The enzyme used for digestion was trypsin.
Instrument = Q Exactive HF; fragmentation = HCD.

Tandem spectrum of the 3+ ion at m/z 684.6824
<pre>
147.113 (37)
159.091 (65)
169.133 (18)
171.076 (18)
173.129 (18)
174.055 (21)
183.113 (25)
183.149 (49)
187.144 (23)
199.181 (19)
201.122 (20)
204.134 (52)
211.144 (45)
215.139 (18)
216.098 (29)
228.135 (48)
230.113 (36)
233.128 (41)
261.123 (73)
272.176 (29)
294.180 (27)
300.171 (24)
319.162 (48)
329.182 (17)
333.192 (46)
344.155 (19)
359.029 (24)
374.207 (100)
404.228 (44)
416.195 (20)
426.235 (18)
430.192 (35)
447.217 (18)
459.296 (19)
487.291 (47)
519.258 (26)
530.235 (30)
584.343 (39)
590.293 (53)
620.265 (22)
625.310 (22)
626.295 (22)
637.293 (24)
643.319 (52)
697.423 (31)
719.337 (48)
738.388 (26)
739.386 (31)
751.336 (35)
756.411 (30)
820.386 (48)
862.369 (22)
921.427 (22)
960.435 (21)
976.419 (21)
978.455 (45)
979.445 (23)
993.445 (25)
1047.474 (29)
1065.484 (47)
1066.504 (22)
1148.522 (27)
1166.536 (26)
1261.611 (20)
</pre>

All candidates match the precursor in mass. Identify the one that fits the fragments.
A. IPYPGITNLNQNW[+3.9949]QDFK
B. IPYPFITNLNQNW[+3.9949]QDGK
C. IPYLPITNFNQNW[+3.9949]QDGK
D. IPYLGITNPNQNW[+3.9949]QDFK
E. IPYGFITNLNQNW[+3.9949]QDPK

Candidate C.

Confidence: very likely
Peaks accounted for: 374.207 = b3; 159.091 = immonium W; 204.134 = y2; 183.149 = a2; 319.162 = y3; 487.291 = b4; 211.144 = b2; 584.343 = b5; 147.113 = y1; 430.192 = y4-NH3; 751.336 = y6; 697.423 = b6; 993.445 = y8; 637.293 = y5; 620.265 = y5-NH3; 862.369 = y7-NH3; 976.419 = y8-NH3; 459.296 = a4; 426.235 = int(PITN); 447.217 = y4; 329.182 = int(ITN)